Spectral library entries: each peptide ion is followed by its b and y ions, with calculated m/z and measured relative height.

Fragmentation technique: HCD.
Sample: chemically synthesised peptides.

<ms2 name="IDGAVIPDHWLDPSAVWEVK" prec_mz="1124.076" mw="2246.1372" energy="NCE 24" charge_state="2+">
<peak_list>
  <peak mz="147.113" intensity="51" label="y1"/>
  <peak mz="246.181" intensity="125" label="y2"/>
  <peak mz="286.140" intensity="34" label="b3"/>
  <peak mz="357.177" intensity="97" label="b4"/>
  <peak mz="375.224" intensity="96" label="y3"/>
  <peak mz="456.245" intensity="600" label="b5"/>
  <peak mz="561.303" intensity="200" label="y4"/>
  <peak mz="569.329" intensity="352" label="b6"/>
  <peak mz="660.372" intensity="72" label="y5"/>
  <peak mz="731.409" intensity="33" label="y6"/>
  <peak mz="733.875" intensity="46" label="y12^2"/>
  <peak mz="781.409" intensity="25" label="b8"/>
  <peak mz="794.394" intensity="29" label="b15^2"/>
  <peak mz="839.915" intensity="552" label="y14^2"/>
  <peak mz="843.928" intensity="66" label="b16^2"/>
  <peak mz="896.457" intensity="259" label="y15^2"/>
  <peak mz="915.493" intensity="1000" label="y8"/>
  <peak mz="918.468" intensity="91" label="b9"/>
  <peak mz="936.968" intensity="40" label="b17^2"/>
  <peak mz="945.991" intensity="50" label="y16^2"/>
  <peak mz="1001.489" intensity="136" label="b18^2"/>
  <peak mz="1010.020" intensity="393" label="y18^2"/>
  <peak mz="1030.520" intensity="100" label="y9"/>
  <peak mz="1051.023" intensity="55" label="b19^2"/>
  <peak mz="1104.547" intensity="136" label="b10"/>
  <peak mz="1143.604" intensity="111" label="y10"/>
  <peak mz="1217.631" intensity="138" label="b11"/>
  <peak mz="1329.684" intensity="84" label="y11"/>
  <peak mz="1332.658" intensity="587" label="b12"/>
  <peak mz="1466.743" intensity="80" label="y12"/>
  <peak mz="1587.780" intensity="56" label="b15"/>
  <peak mz="1678.822" intensity="790" label="y14"/>
  <peak mz="1686.849" intensity="88" label="b16"/>
  <peak mz="1791.906" intensity="48" label="y15"/>
  <peak mz="1872.928" intensity="42" label="b17"/>
</peak_list>
</ms2>

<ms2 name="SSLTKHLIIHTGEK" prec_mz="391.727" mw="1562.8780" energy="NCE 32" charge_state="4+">
<peak_list>
  <peak mz="147.113" intensity="475" label="y1"/>
  <peak mz="175.071" intensity="402" label="b2"/>
  <peak mz="217.616" intensity="26" label="y4^2"/>
  <peak mz="276.155" intensity="92" label="y2"/>
  <peak mz="286.145" intensity="245" label="y5^2"/>
  <peak mz="333.177" intensity="383" label="y3"/>
  <peak mz="342.687" intensity="113" label="y6^2"/>
  <peak mz="349.870" intensity="33" label="y9^3"/>
  <peak mz="384.224" intensity="20" label="b7^2"/>
  <peak mz="392.568" intensity="26" label="y10^3"/>
  <peak mz="399.229" intensity="75" label="y7^2"/>
  <peak mz="426.251" intensity="179" label="y11^3"/>
  <peak mz="430.251" intensity="25" label="b12^3"/>
  <peak mz="434.225" intensity="1000" label="y4"/>
  <peak mz="455.771" intensity="76" label="y8^2"/>
  <peak mz="463.945" intensity="123" label="y12^3"/>
  <peak mz="492.956" intensity="69" label="y13^3"/>
  <peak mz="524.301" intensity="823" label="y9^2"/>
  <peak mz="571.283" intensity="799" label="y5"/>
  <peak mz="588.348" intensity="124" label="y10^2"/>
  <peak mz="638.872" intensity="152" label="y11^2"/>
  <peak mz="684.367" intensity="660" label="y6"/>
  <peak mz="767.441" intensity="29" label="b7"/>
  <peak mz="797.452" intensity="522" label="y7"/>
  <peak mz="910.536" intensity="344" label="y8"/>
  <peak mz="1047.595" intensity="98" label="y9"/>
</peak_list>
</ms2>

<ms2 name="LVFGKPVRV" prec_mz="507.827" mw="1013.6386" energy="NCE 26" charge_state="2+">
<peak_list>
  <peak mz="118.086" intensity="1" label="y1"/>
  <peak mz="213.160" intensity="271" label="b2"/>
  <peak mz="274.187" intensity="7" label="y2"/>
  <peak mz="299.705" intensity="20" label="y5^2"/>
  <peak mz="328.216" intensity="23" label="y6^2"/>
  <peak mz="360.228" intensity="35" label="b3"/>
  <peak mz="371.237" intensity="6" label="b7^2"/>
  <peak mz="373.256" intensity="4" label="y3"/>
  <peak mz="401.750" intensity="1000" label="y7^2"/>
  <peak mz="417.250" intensity="22" label="b4"/>
  <peak mz="449.287" intensity="28" label="b8^2"/>
  <peak mz="451.285" intensity="218" label="y8^2"/>
  <peak mz="470.309" intensity="377" label="y4"/>
  <peak mz="545.345" intensity="23" label="b5"/>
  <peak mz="598.404" intensity="51" label="y5"/>
  <peak mz="642.397" intensity="2" label="b6"/>
  <peak mz="655.425" intensity="234" label="y6"/>
  <peak mz="741.466" intensity="3" label="b7"/>
  <peak mz="802.493" intensity="467" label="y7"/>
  <peak mz="901.562" intensity="13" label="y8"/>
</peak_list>
</ms2>

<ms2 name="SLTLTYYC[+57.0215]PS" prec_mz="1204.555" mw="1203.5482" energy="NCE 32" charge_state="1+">
<peak_list>
  <peak mz="106.050" intensity="24" label="y1"/>
  <peak mz="201.123" intensity="305" label="b2"/>
  <peak mz="203.103" intensity="830" label="y2"/>
  <peak mz="302.171" intensity="762" label="b3"/>
  <peak mz="363.133" intensity="1000" label="y3"/>
  <peak mz="415.255" intensity="182" label="b4"/>
  <peak mz="516.303" intensity="316" label="b5"/>
  <peak mz="526.197" intensity="30" label="y4"/>
  <peak mz="679.366" intensity="143" label="b6"/>
  <peak mz="842.429" intensity="94" label="b7"/>
  <peak mz="1002.460" intensity="33" label="b8"/>
</peak_list>
</ms2>

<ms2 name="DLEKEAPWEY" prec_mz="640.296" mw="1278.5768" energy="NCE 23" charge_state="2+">
<peak_list>
  <peak mz="182.081" intensity="700" label="y1"/>
  <peak mz="229.118" intensity="290" label="b2"/>
  <peak mz="311.124" intensity="188" label="y2"/>
  <peak mz="358.161" intensity="92" label="b3"/>
  <peak mz="392.198" intensity="81" label="b7^2"/>
  <peak mz="485.237" intensity="209" label="b8^2"/>
  <peak mz="486.256" intensity="40" label="b4"/>
  <peak mz="497.203" intensity="49" label="y3"/>
  <peak mz="549.759" intensity="565" label="b9^2"/>
  <peak mz="594.256" intensity="634" label="y4"/>
  <peak mz="615.298" intensity="86" label="b5"/>
  <peak mz="665.293" intensity="65" label="y5"/>
  <peak mz="686.336" intensity="1000" label="b6"/>
  <peak mz="783.388" intensity="195" label="b7"/>
  <peak mz="794.336" intensity="15" label="y6"/>
  <peak mz="922.430" intensity="160" label="y7"/>
  <peak mz="969.468" intensity="984" label="b8"/>
  <peak mz="1051.473" intensity="297" label="y8"/>
  <peak mz="1098.510" intensity="821" label="b9"/>
</peak_list>
</ms2>

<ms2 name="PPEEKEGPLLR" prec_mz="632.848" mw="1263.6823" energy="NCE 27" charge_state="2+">
<peak_list>
  <peak mz="175.119" intensity="126" label="y1"/>
  <peak mz="195.113" intensity="18" label="b2"/>
  <peak mz="288.203" intensity="26" label="y2"/>
  <peak mz="324.155" intensity="42" label="b3"/>
  <peak mz="453.198" intensity="49" label="b4"/>
  <peak mz="471.274" intensity="21" label="y8^2"/>
  <peak mz="535.796" intensity="45" label="y9^2"/>
  <peak mz="555.361" intensity="172" label="y5"/>
  <peak mz="581.293" intensity="83" label="b5"/>
  <peak mz="584.322" intensity="1000" label="y10^2"/>
  <peak mz="684.404" intensity="94" label="y6"/>
  <peak mz="710.336" intensity="88" label="b6"/>
  <peak mz="812.499" intensity="79" label="y7"/>
  <peak mz="941.541" intensity="73" label="y8"/>
  <peak mz="1070.584" intensity="92" label="y9"/>
  <peak mz="1090.578" intensity="59" label="b10"/>
  <peak mz="1167.637" intensity="116" label="y10"/>
</peak_list>
</ms2>

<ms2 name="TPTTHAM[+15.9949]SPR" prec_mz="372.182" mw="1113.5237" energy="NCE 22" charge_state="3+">
<peak_list>
  <peak mz="199.108" intensity="127" label="b2"/>
  <peak mz="357.671" intensity="196" label="y6^2"/>
  <peak mz="359.204" intensity="73" label="y3"/>
  <peak mz="408.195" intensity="172" label="y7^2"/>
  <peak mz="458.719" intensity="805" label="y8^2"/>
  <peak mz="506.239" intensity="105" label="y4"/>
  <peak mz="507.245" intensity="1000" label="y9^2"/>
  <peak mz="577.276" intensity="110" label="y5"/>
  <peak mz="714.335" intensity="61" label="y6"/>
</peak_list>
</ms2>

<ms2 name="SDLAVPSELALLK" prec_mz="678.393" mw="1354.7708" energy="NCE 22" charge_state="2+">
<peak_list>
  <peak mz="147.113" intensity="8" label="y1"/>
  <peak mz="203.066" intensity="17" label="b2"/>
  <peak mz="260.197" intensity="8" label="y2"/>
  <peak mz="316.150" intensity="144" label="b3"/>
  <peak mz="373.281" intensity="7" label="y3"/>
  <peak mz="387.187" intensity="434" label="b4"/>
  <peak mz="435.768" intensity="25" label="y8^2"/>
  <peak mz="444.318" intensity="6" label="y4"/>
  <peak mz="485.303" intensity="25" label="y9^2"/>
  <peak mz="486.256" intensity="483" label="b5"/>
  <peak mz="557.402" intensity="5" label="y5"/>
  <peak mz="577.363" intensity="23" label="y11^2"/>
  <peak mz="583.309" intensity="4" label="b6"/>
  <peak mz="686.445" intensity="3" label="y6"/>
  <peak mz="773.477" intensity="9" label="y7"/>
  <peak mz="799.383" intensity="1" label="b8"/>
  <peak mz="870.529" intensity="1000" label="y8"/>
  <peak mz="912.467" intensity="2" label="b9"/>
  <peak mz="969.598" intensity="118" label="y9"/>
  <peak mz="983.504" intensity="3" label="b10"/>
  <peak mz="1040.635" intensity="69" label="y10"/>
  <peak mz="1096.589" intensity="4" label="b11"/>
  <peak mz="1153.719" intensity="5" label="y11"/>
  <peak mz="1209.672" intensity="2" label="b12"/>
</peak_list>
</ms2>

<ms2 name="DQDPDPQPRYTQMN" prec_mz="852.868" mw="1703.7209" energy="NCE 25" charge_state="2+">
<peak_list>
  <peak mz="133.061" intensity="220" label="y1"/>
  <peak mz="244.093" intensity="327" label="b2"/>
  <peak mz="264.101" intensity="288" label="y2"/>
  <peak mz="359.120" intensity="564" label="b3"/>
  <peak mz="392.160" intensity="70" label="y3"/>
  <peak mz="456.173" intensity="34" label="b4"/>
  <peak mz="493.208" intensity="33" label="y4"/>
  <peak mz="567.772" intensity="288" label="y9^2"/>
  <peak mz="571.199" intensity="164" label="b5"/>
  <peak mz="625.285" intensity="42" label="y10^2"/>
  <peak mz="656.271" intensity="23" label="y5"/>
  <peak mz="657.291" intensity="23" label="b11^2"/>
  <peak mz="668.252" intensity="30" label="b6"/>
  <peak mz="673.812" intensity="1000" label="y11^2"/>
  <peak mz="721.321" intensity="230" label="b12^2"/>
  <peak mz="731.325" intensity="283" label="y12^2"/>
  <peak mz="786.841" intensity="320" label="b13^2"/>
  <peak mz="795.354" intensity="35" label="y13^2"/>
  <peak mz="796.311" intensity="187" label="b7"/>
  <peak mz="812.372" intensity="32" label="y6"/>
  <peak mz="909.425" intensity="599" label="y7"/>
  <peak mz="1037.483" intensity="36" label="y8"/>
  <peak mz="1049.465" intensity="28" label="b9"/>
  <peak mz="1134.536" intensity="585" label="y9"/>
  <peak mz="1212.528" intensity="58" label="b10"/>
  <peak mz="1249.563" intensity="47" label="y10"/>
  <peak mz="1313.576" intensity="62" label="b11"/>
  <peak mz="1346.616" intensity="192" label="y11"/>
  <peak mz="1441.634" intensity="73" label="b12"/>
  <peak mz="1461.643" intensity="39" label="y12"/>
</peak_list>
</ms2>